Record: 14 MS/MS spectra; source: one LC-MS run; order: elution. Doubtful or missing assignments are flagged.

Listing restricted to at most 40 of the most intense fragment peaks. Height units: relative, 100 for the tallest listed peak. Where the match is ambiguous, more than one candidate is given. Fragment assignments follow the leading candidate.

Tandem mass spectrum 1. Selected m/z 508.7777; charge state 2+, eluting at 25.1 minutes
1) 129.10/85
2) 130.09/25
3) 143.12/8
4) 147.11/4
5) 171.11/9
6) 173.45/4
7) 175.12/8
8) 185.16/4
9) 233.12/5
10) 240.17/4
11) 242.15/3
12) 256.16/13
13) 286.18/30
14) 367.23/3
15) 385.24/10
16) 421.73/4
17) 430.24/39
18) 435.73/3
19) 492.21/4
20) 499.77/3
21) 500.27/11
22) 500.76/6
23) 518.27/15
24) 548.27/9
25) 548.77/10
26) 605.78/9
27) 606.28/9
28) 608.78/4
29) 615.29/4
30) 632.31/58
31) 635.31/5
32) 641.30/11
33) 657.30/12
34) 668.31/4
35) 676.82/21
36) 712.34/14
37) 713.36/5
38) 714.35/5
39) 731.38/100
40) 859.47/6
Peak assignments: no assignments
Proposed sequence: no confident match
Observed mass: 1015.541 Da

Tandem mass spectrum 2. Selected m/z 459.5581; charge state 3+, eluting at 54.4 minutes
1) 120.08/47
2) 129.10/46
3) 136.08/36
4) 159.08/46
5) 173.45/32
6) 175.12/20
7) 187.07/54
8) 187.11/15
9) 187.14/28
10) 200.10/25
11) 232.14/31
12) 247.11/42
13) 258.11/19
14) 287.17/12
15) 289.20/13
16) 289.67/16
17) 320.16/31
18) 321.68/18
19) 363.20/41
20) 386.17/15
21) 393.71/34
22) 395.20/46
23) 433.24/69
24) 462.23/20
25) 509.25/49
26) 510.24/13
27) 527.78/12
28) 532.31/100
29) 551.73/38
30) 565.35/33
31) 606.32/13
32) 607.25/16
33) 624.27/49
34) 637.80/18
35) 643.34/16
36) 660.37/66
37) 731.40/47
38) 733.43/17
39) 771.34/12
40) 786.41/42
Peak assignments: 175.12: y1, 232.14: y2, 395.20: y3, 509.25: y4, 624.27: y5, 771.34: y6, 606.32: b5, 607.25: y5-NH3, 120.08: Imm-F, 136.08: Imm-Y
Proposed sequence: GKK[Carboxymethyl]YAFDNYGR
Confidence: 0.35
Runners-up: GK[Carboxymethyl]KYAFDNYGR (confidence 0.35)
Same sequence; the site is what is uncertain.
Observed mass: 1375.652 Da

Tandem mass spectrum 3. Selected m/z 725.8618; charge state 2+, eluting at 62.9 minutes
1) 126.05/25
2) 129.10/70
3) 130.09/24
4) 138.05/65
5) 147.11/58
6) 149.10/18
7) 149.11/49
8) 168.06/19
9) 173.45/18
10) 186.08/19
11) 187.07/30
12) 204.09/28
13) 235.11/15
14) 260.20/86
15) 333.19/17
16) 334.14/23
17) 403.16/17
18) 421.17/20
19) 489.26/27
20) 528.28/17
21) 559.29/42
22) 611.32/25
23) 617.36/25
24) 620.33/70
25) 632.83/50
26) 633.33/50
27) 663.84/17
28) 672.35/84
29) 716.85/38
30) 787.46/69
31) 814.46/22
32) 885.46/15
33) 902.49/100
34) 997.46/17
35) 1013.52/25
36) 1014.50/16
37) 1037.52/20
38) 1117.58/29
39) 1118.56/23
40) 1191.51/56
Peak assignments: 147.11: y1, 260.20: y2, 489.26: y4, 617.36: y5, 787.46: y7, 902.49: y8, 1117.58: y10, 559.29: y10++, 632.83: y11++, 187.07: b2, 334.14: b3, 421.17: b4, 1191.51: b11, 129.10: y1-H2O, 130.09: y1-NH3, 885.46: y8-NH3, 1013.52: y9-NH3, 403.16: b4-H2O, 716.85: precursor-H2O++, 235.11: internal FS, 633.33: y11++ 13C
Proposed sequence: GEFSQN[Deamidated]GIKNDLK
Confidence: 0.99
Mods: deamidation on N6; Monoisotopic mass: 1449.7100 Da; Observed mass: 1449.709 Da; Order taken from the database: G1-E2, G7-I8, N10-D11

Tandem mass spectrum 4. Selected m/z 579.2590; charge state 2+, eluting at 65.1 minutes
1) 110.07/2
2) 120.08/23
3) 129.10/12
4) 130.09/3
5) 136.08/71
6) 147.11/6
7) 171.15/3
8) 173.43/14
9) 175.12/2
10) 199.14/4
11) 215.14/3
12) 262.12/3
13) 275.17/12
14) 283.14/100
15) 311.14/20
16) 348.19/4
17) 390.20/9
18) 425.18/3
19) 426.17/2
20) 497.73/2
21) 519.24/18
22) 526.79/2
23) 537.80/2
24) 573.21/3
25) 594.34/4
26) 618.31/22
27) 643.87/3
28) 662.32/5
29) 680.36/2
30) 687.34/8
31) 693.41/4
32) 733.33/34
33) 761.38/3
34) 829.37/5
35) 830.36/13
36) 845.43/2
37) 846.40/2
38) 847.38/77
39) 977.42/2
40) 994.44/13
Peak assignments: 147.11: y1, 275.17: y3, 390.20: y4, 519.24: y5, 618.31: y6, 733.33: y7, 847.38: y8, 994.44: y9, 497.73: y9++, 311.14: b2, 425.18: b3, 129.10: y1-H2O, 130.09: y1-NH3, 830.36: y8-NH3, 977.42: y9-NH3, 283.14: a2, 262.12: internal FN, 120.08: Imm-F, 136.08: Imm-Y
Proposed sequence: YFNN[Deamidated]VEDGAK
Confidence: 0.99
Mods: deamidation on N4; Monoisotopic mass: 1156.5037 Da; Observed mass: 1156.503 Da; Order taken from the database: G8-A9

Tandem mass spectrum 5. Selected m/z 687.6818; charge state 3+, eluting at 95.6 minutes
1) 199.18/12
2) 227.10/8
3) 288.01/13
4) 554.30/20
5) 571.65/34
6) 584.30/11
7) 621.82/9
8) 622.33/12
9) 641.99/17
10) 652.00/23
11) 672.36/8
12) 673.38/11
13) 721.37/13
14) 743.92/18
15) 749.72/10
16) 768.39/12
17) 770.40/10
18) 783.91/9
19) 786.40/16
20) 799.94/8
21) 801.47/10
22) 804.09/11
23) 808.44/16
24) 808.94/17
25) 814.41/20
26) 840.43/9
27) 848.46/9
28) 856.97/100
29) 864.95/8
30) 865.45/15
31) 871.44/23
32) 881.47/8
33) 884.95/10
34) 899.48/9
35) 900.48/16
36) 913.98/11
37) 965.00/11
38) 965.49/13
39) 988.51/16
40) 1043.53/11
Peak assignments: no assignments
Proposed sequence: no peptide assigned
Observed mass: 2060.024 Da

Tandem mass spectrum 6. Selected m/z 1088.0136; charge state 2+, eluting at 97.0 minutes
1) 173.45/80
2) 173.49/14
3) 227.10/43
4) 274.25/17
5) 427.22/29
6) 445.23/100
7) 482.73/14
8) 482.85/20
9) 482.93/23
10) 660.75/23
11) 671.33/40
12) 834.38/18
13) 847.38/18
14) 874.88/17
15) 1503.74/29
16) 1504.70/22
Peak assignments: 445.23: y4, 671.33: y6, 834.38: y7, 427.22: y4-H2O
Proposed sequence: IKSM[Oxidation]TVETFGETYPEPETV as its M+1 isotope
Confidence: 0.60
Observed mass: 2174.013 Da (M+1 peak)

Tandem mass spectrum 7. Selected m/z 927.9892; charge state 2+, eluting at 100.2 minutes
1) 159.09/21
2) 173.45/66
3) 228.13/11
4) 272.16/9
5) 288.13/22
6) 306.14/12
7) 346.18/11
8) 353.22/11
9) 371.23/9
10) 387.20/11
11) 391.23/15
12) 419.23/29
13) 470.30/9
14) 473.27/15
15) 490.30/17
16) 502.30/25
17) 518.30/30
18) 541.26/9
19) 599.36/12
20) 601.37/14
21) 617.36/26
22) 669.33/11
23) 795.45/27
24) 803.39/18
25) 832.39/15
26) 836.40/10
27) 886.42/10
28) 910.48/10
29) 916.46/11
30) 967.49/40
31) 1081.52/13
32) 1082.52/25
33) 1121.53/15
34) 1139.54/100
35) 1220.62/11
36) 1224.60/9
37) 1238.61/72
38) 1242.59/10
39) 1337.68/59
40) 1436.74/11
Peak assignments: 502.30: y6, 601.37: y7, 795.45: y9, 910.48: y10, 967.49: y11, 1082.52: y12, 1139.54: y13, 1238.61: y14, 1337.68: y15, 669.33: y15++, 1436.74: y16, 306.14: b3, 419.23: b4, 518.30: b5, 617.36: b6, 1121.53: y13-H2O, 1220.62: y14-H2O, 288.13: b3-H2O, 599.36: b6-H2O, 391.23: a4, 490.30: a5, 228.13: internal VGA, 272.16: internal SAL, 371.23: internal SALV
Proposed sequence: FSALVVVGDGN[Deamidated]GHVGAGLGK
Confidence: 0.99
Mods: deamidation on N11; Monoisotopic mass: 1853.9636 Da; Observed mass: 1853.964 Da; Order taken from the database: F1-A3, G12-H13, G15-K20

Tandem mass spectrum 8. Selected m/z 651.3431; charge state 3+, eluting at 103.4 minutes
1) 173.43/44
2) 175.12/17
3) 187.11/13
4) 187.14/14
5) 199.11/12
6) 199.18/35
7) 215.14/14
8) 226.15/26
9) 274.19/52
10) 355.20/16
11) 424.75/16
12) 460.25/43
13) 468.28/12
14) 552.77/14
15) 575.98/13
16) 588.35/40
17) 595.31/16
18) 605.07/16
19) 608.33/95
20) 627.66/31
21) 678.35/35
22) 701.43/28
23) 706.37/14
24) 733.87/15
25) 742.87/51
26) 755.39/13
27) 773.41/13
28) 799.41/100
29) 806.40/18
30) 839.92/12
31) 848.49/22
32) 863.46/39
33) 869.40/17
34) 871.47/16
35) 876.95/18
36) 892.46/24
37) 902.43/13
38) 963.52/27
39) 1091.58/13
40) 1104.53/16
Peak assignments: 175.12: y1, 274.19: y2, 460.25: y4, 588.35: y5, 701.43: y6, 848.49: y7, 424.75: y7++, 963.52: y8, 1091.58: y9, 678.35: y11++, 742.87: y12++, 799.41: y13++, 892.46: y14++, 595.31: y14+++, 627.66: y15+++, 355.20: b3, 468.28: b4, 1104.53: b9, 552.77: b9++, 839.92: b14++, 733.87: y12-H2O++
Proposed sequence: APK[Carboxymethyl]LETYQDFLKGEVR
Confidence: 0.70
Observed mass: 1951.007 Da

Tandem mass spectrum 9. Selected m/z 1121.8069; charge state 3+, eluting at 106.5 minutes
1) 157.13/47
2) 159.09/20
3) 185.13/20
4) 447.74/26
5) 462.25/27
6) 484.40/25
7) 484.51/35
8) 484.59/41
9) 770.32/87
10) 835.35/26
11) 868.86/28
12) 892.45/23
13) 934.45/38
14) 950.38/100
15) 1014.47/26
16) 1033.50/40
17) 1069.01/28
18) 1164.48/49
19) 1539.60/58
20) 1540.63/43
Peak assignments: 462.25: y3, 835.35: y6, 950.38: y7, 1164.48: y9, 1539.60: y12, 770.32: y12++, 185.13: b2, 934.45: b8, 1033.50: b9, 868.86: b15++, 157.13: a2, 159.09: Imm-W
Proposed sequence: AISDYNNRVGEWSEDSPDYDVDEEDTWR as its M+1 isotope
Confidence: 0.90
Mods: none; Monoisotopic mass: 3361.3920 Da; Observed mass: 3362.399 Da (M+1 peak); Order taken from the database: A1-I2, S3-R8, G10-D15, P17-Y19, D20-V21, E23-D25, T26-R28

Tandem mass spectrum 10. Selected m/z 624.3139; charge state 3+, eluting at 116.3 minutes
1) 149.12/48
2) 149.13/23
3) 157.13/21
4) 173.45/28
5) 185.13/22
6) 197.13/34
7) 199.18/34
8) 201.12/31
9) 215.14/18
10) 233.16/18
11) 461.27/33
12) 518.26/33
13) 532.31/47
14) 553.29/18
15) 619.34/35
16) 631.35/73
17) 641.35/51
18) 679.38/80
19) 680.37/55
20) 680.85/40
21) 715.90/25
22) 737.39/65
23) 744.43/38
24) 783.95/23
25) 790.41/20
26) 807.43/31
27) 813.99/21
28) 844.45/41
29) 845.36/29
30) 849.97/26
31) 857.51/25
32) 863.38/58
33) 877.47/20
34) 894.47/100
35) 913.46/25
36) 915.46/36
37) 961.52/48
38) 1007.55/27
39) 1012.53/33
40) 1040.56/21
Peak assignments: 461.27: y5, 532.31: y6, 679.38: y7, 807.43: y8, 894.47: y9, 1007.55: y10, 201.12: b2, 863.38: b8, 790.41: y8-NH3, 845.36: b8-H2O
Proposed sequence: LSDSSEPFISQFAGSGLK as its M+1 isotope
Confidence: 0.90
Mods: none; Monoisotopic mass: 1868.9156 Da; Observed mass: 1869.920 Da (M+1 peak); Order taken from the database: L1-S2, D3-F8, G14-K18

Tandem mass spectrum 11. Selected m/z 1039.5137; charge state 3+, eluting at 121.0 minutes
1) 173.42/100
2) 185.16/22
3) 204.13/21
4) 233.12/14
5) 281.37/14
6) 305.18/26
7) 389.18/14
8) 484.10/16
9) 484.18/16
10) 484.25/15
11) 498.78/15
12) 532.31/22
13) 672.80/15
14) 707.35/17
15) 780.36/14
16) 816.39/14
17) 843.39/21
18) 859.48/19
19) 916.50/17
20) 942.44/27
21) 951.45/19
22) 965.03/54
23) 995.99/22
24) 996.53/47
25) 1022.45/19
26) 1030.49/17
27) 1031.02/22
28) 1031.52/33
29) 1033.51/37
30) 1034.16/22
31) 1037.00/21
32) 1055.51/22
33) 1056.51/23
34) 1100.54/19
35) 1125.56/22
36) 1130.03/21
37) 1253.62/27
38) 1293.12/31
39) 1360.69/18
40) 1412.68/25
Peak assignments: 204.13: y2, 305.18: y3, 532.31: y5, 859.48: y8, 996.53: y9, 498.78: y9++, 1031.02: y21++, 942.44: b8, 1055.51: b9, 843.39: b17++, 185.16: a2, 1033.51: precursor-NH3+++, 1031.52: y21++ 13C, 1056.51: b9 13C
Proposed sequence: VLDYNEHALASGSGAEAASYIHLVDQVTGK as its M+1 isotope
Confidence: 0.90
Mods: none; Monoisotopic mass: 3114.5258 Da; Observed mass: 3115.519 Da (M+1 peak); Order taken from the database: V1-A8, A10-A17, A18-I21, L23-D25, Q26-V27, G29-K30

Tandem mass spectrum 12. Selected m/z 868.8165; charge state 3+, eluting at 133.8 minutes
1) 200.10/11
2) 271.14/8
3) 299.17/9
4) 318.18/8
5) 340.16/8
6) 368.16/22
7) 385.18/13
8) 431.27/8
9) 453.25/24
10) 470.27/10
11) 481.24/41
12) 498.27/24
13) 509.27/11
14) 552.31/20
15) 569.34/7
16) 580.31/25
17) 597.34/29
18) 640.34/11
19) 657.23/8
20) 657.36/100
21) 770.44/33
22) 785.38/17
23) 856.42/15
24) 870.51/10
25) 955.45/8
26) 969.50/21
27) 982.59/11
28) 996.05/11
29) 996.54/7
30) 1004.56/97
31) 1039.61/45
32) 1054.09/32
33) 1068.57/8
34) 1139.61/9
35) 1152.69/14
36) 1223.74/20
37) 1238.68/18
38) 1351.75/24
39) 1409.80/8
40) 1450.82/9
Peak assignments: 318.18: y3, 431.27: y4, 657.36: y6, 770.44: y7, 982.59: y9, 1039.61: y10, 1152.69: y11, 1223.74: y12, 1004.56: y20++, 1054.09: y21++, 1238.68: y25++, 200.10: b3, 271.14: b4, 385.18: b5, 498.27: b6, 597.34: b7, 640.34: y6-NH3, 996.05: y20-NH3++, 368.16: b5-NH3, 481.24: b6-NH3, 580.31: b7-NH3, 470.27: a6, 569.34: a7, 299.17: internal ANI
Proposed sequence: AGAANIVPNSTGAAK[Carboxymethyl]AIGLVIPELNGK
Confidence: 0.65
Observed mass: 2603.428 Da

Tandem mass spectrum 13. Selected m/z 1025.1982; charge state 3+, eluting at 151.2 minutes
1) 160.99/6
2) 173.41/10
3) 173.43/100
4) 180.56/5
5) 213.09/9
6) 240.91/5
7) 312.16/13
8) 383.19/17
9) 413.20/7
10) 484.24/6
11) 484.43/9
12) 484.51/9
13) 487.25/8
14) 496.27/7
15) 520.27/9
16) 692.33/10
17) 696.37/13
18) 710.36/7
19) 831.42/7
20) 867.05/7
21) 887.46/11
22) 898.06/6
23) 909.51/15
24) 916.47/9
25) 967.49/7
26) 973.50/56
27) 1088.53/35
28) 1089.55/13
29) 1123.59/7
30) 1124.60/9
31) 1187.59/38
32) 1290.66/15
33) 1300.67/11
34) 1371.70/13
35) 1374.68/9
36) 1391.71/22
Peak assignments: 692.33: y6, 973.50: y9, 487.25: y9++, 1088.53: y10, 1187.59: y11, 1300.67: y12, 1371.70: y13, 520.27: b4, 916.47: b8, 1290.66: b11, 1391.71: b12, 696.37: b12++, 887.46: b16++, 909.51: y9-CH4SO, 1123.59: y11-CH4SO, 1374.68: b12-NH3, 213.09: internal PD, 312.16: internal PDV, 383.19: internal PDVA, 413.20: internal TPDV, 496.27: internal PDVAI
Proposed sequence: GIK[Carboxymethyl]YPLADFNITPDVAIVDPALAETM[Oxidation]PK
Confidence: 0.35
Observed mass: 3072.573 Da

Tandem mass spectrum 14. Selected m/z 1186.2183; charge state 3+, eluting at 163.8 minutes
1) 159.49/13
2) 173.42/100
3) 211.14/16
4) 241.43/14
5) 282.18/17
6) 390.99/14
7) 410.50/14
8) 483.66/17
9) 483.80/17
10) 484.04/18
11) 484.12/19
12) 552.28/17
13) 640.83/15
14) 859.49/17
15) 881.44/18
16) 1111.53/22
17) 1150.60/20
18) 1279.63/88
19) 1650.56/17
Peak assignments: 552.28: y4, 1111.53: y9, 1279.63: y11, 282.18: internal PLA
Proposed sequence: AVEAGC[+58.0055]EIIDC[+58.0055]AMSPLALGTSQPATEVMVETFR as its M+1 isotope
Confidence: 0.60
Observed mass: 3555.633 Da (M+1 peak)

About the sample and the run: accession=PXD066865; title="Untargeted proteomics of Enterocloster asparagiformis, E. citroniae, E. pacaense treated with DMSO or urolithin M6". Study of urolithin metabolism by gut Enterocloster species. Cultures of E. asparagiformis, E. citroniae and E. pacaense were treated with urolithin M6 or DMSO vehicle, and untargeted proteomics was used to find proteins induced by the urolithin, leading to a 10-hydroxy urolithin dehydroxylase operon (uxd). Conditions of this sample: material: cell lysate; treatment: vehicle (DMSO); time: 4 h. Peptides were produced with trypsin as the protease. Recorded on Orbitrap Fusion.